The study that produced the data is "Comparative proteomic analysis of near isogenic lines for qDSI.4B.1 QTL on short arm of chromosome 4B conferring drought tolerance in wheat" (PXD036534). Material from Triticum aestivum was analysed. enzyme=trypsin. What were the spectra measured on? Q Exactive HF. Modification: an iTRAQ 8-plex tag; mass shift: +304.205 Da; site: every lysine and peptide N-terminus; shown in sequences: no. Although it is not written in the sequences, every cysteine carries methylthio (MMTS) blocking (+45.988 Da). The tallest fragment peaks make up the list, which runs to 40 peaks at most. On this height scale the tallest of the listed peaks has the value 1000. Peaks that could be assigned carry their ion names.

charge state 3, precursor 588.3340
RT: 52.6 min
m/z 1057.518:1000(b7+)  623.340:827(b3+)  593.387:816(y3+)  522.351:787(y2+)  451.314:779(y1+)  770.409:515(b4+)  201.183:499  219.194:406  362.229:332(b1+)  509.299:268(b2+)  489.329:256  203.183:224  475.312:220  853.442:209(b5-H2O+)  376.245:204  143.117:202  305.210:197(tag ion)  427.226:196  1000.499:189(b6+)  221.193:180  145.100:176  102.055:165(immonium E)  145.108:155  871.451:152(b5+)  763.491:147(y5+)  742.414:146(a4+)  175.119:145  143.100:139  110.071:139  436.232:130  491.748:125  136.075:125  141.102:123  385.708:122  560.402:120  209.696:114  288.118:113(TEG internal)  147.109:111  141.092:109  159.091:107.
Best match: GFNFTEGIAAK (confidence 0.99)
Mods: only the fixed ones
Monoisotopic mass: 1761.9875 Da
Protein's organism: Triticum aestivum